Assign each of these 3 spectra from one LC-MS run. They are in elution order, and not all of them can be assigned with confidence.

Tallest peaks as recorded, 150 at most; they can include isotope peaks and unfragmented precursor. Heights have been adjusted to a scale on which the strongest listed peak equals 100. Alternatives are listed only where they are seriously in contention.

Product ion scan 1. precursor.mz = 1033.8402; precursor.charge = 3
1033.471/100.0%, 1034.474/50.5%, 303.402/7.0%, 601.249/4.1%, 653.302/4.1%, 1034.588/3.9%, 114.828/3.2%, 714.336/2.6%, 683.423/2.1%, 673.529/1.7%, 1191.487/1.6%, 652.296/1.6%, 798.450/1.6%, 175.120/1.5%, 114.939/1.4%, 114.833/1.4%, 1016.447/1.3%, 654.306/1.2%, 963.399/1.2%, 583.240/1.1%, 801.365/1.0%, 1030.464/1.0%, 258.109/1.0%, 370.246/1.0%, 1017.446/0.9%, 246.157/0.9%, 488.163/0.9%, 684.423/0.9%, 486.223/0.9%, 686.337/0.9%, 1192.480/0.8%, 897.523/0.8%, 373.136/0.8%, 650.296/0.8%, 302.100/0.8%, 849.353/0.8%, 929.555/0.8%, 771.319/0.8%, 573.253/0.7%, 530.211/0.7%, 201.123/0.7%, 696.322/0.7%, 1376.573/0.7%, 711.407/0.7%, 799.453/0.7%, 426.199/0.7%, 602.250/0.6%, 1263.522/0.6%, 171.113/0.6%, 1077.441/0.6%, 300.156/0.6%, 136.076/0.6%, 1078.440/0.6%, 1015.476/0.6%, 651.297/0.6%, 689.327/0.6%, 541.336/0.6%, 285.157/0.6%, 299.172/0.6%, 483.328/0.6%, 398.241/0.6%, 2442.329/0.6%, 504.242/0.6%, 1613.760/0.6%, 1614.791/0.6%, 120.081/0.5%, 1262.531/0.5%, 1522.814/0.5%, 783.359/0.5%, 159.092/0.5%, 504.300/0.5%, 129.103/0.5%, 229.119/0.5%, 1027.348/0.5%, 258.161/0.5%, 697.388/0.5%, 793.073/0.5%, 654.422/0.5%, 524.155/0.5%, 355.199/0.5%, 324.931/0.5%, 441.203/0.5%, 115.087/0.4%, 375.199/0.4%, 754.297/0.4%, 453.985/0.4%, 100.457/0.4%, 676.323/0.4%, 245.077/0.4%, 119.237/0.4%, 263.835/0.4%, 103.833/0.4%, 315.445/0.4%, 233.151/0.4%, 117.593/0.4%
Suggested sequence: GAVGLLGEPIKDSGIDLSNANNNC(cam)NAEEAR at M+1 (99%)
Molecular formula: C126H208N40O49S
Calculated monoisotopic mass: 3097.4735 Da
Share of listed intensity explained: 6%
Bonds covered: 15 of 29
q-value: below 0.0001
Annotated peaks:
175.120 → y1
246.157 → y2
285.157 → b4
370.246 → a5
375.199 → y3
398.241 → b5
504.242 → y4
689.327 → y6
697.388 → b8
849.353 → y7
963.399 → y8
1077.441 → y9
1078.440 → y9 iso1
1191.487 → y10
1192.480 → y10 iso1
1262.531 → y11
1376.573 → y12
1522.814 → b16

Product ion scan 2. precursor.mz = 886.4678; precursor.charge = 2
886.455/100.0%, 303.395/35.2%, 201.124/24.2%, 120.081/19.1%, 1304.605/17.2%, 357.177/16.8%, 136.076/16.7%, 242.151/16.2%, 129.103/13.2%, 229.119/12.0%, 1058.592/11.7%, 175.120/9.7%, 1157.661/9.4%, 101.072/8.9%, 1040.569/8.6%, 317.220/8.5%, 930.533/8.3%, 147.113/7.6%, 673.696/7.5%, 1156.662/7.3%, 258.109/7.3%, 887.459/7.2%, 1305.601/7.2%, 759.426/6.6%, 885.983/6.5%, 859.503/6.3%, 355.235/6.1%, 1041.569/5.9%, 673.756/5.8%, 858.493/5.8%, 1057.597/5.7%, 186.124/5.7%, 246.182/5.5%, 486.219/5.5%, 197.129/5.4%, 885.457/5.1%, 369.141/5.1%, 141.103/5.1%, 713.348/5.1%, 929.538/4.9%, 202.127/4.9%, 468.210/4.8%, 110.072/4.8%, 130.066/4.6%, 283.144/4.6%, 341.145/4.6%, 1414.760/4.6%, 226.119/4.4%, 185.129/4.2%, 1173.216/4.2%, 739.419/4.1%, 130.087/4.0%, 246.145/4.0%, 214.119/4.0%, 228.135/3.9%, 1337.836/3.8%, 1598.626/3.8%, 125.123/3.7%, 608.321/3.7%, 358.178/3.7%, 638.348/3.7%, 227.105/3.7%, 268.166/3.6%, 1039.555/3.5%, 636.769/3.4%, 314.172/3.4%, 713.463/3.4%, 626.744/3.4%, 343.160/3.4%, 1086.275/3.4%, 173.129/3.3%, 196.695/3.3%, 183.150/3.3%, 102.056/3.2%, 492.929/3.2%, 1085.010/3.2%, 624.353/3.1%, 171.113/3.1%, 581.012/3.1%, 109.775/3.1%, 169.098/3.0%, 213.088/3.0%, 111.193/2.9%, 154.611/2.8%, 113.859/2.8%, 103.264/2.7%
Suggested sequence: DIQEQVQAVEDVVAVK at M+2 (35%) or DIQEQVQ(deam)AVEDVVAVK at M+1 (35%) or DIQEQ(deam)VQAVEDVVAVK at M+1 (20%)
Either deamidation, or the instrument picked a heavier isotope.
Annotated peaks, taking the likeliest candidate:
101.072 → imm. Q
102.056 → imm. E
129.103 → y1-H2O
130.087 → y1-NH3
147.113 → y1
201.124 → a2
202.127 → a2 iso1
229.119 → b2
246.182 → y2
314.172 → internal DVV
317.220 → y3
357.177 → b3
358.178 → b3 iso1
468.210 → b4-H2O
486.219 → b4
713.348 → b6
759.426 → y7
858.493 → y8
859.503 → y8 iso1
929.538 → y9
930.533 → y9 iso1
1040.569 → y10-NH3
1041.569 → y10-NH3 iso1
1057.597 → y10
1058.592 → y10 iso1
1156.662 → y11
1157.661 → y11 iso1

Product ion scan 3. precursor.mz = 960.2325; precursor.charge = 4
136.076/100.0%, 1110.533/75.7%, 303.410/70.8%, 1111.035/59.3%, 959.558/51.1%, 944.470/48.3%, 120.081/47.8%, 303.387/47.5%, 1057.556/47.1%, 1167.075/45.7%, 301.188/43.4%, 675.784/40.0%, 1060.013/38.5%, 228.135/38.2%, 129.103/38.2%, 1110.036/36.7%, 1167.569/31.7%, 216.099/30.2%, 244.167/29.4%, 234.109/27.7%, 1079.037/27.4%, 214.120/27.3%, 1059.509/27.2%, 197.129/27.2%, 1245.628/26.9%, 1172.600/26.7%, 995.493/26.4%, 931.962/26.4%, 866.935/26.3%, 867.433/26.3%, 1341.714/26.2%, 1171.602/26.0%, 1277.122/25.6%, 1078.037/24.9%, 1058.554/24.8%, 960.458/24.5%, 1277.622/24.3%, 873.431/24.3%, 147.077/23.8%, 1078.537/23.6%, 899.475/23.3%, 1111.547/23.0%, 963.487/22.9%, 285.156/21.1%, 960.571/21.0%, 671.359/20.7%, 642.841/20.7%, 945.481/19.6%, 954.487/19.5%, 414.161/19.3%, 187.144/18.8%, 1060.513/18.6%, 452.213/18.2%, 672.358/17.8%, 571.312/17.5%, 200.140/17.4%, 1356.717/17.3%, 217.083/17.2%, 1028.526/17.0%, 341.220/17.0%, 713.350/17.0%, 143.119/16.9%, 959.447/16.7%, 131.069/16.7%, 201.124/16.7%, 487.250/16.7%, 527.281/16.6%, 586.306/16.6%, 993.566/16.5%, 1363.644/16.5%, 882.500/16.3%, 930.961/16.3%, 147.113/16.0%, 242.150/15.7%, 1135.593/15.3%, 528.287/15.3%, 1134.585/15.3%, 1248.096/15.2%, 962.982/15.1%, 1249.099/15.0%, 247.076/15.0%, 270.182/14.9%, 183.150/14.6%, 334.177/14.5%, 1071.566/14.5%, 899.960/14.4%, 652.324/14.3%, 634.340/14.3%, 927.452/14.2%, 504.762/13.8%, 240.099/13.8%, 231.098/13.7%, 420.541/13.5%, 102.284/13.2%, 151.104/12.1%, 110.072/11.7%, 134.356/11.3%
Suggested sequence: NGTTLKEEAINLGYLTEQ(deam)QFNDWVRPEQM(ox)LGPK at M+1 (50%) or NGTTLKEEAINLGYLTEQQFNDWVRPEQM(ox)LGPK at M+2 (30%) or NGTTLKEEAINLGYLTEQQ(deam)FNDWVRPEQM(ox)LGPK at M+1 (5%)
Either deamidation, or the instrument picked a heavier isotope.
Annotated peaks, taking the likeliest candidate:
120.081 → imm. F
129.103 → y1-H2O
136.076 → imm. Y
147.113 → y1
200.140 → internal IN-CO
228.135 → internal IN
231.098 → internal TE
244.167 → y2
285.156 → internal NLG
301.188 → y3
334.177 → internal LGY
341.220 → internal INL
487.250 → b5
527.281 → y9-H2O++
586.306 → b11++
634.340 → b12-NH3++
642.841 → b12++
671.359 → b13++
866.935 → y14++
867.433 → y14++ iso1
873.431 → b8
927.452 → y23+++
930.961 → y15++
944.470 → b9
945.481 → b9 iso1
963.487 → y16-CH4SO++
995.493 → y16++
1057.556 → b10
1058.554 → b10 iso1
1071.566 → y9
1110.533 → y18++
1111.035 → y18++ iso1
1167.075 → y19++
1167.569 → y19++ iso1
1171.602 → b11
1172.600 → b11 iso1
1277.122 → y21++
1277.622 → y21++ iso1
1341.714 → b13
1356.717 → y11

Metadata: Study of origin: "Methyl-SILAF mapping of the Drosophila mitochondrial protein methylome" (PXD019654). The sample originates from Drosophila melanogaster. Enzyme used for proteolysis: trypsin. Fragmentation: HCD.